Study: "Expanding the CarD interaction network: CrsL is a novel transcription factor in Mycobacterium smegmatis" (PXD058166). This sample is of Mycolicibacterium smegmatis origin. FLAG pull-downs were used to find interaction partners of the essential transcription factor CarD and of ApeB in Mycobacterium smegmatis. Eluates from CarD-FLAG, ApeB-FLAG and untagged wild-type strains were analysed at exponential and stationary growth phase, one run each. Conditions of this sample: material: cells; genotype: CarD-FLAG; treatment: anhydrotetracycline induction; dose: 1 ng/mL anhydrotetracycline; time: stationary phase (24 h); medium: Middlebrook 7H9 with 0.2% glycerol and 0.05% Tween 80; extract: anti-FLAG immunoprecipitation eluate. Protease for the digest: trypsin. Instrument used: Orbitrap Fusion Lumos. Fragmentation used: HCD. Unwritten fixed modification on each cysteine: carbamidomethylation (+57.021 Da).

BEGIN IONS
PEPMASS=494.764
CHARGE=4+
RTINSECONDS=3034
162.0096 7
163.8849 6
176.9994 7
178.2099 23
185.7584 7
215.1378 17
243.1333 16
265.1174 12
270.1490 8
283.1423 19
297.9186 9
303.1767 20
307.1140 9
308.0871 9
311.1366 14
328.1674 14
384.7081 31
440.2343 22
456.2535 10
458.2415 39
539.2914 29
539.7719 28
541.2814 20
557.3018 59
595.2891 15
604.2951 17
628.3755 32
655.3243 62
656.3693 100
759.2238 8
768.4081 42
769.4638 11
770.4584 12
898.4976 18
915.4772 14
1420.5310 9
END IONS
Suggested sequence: REGLTVLEYFINTHGAR
Estimated probability: 99%
Modifications: none
Formula: C88H138N26O26
Calculated monoisotopic mass: 1975.0276 Da
Explained intensity: 83%
Bonds covered: 11 of 16
Species: Mycolicibacterium smegmatis
Measured neutral mass: 1975.027 Da
Cleavage: one end was not made by the enzyme
Ion assignments: 215.1378 -> LT internal; 243.1333 -> LE internal; 270.1490 -> b5-H2O++; 283.1423 -> YF-CO internal; 303.1767 -> y3; 311.1366 -> YF internal; 328.1674 -> y6++; 384.7081 -> y7++; 440.2343 -> y4; 456.2535 -> b4; 458.2415 -> y8++; 539.2914 -> b5-H2O; 539.7719 -> y9++; 541.2814 -> y5; 557.3018 -> b5; 595.2891 -> y10-H2O++; 604.2951 -> y10++; 628.3755 -> a6; 655.3243 -> y6; 656.3693 -> b6; 768.4081 -> y7; 898.4976 -> b8; 915.4772 -> y8